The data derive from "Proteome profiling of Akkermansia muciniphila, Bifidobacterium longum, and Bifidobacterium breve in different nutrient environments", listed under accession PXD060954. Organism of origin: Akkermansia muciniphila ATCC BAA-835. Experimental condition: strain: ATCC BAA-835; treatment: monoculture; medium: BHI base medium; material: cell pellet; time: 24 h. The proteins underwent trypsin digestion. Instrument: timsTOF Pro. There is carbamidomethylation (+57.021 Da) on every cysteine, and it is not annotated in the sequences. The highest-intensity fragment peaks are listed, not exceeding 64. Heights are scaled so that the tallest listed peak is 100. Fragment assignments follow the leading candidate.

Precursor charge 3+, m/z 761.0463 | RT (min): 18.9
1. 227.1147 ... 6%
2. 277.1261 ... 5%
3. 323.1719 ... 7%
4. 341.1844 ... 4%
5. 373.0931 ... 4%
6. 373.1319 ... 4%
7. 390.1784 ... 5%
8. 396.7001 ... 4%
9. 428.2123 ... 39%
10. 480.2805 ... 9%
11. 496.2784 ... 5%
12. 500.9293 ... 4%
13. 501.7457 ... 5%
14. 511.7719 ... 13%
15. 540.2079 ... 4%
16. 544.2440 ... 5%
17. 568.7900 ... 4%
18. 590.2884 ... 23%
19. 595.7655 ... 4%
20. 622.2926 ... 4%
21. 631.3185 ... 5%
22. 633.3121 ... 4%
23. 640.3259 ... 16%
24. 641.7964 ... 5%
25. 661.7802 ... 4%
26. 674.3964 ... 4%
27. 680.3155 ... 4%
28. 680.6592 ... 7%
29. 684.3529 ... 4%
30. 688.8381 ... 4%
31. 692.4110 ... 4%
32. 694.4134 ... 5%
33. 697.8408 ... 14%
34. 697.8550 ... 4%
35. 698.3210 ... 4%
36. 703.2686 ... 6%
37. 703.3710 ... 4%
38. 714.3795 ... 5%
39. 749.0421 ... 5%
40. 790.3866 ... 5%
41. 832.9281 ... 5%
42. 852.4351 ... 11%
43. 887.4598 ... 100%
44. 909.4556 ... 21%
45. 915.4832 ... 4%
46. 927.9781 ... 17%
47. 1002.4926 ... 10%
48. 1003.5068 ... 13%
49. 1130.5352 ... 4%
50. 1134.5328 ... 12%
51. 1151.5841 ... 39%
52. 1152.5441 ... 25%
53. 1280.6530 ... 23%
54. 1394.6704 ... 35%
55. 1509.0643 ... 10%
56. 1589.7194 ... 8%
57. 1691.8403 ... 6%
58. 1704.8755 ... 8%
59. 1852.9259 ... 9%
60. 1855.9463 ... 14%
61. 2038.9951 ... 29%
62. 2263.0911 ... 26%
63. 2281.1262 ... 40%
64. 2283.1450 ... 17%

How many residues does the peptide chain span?
Residues: 20.

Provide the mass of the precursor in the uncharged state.
First m/z − 1.00728, then × 3: 2280.117 Da.

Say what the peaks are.
y2 = 227.1147; int(EQD) = 373.1319; y3 = 390.1784; int(GLEQ) = 428.2123; b4 = 496.2784; y9^2 = 501.7457; b9^2 = 511.7719; y5 = 590.2884; b11-H2O^2 = 631.3185; b11^2 = 640.3259; b6-H2O = 674.3964; b12-H2O^2 = 688.8381; b6 = 692.4110; b12^2 = 697.8408; y6 = 703.3710; b7 = 852.4351; y8 = 887.4598; b8 = 909.4556; y9 = 1002.4926; y10 = 1130.5352; b10 = 1151.5841; b12 = 1394.6704; y14 = 1589.7194; b15 = 1691.8403; y18 = 2038.9951; p = 2281.1262

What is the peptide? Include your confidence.
1. ELPRPVCGLEQDPSLSLYAH	99%

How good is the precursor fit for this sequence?
m/z calculated: 761.0476. Resulting error: -1.7 ppm.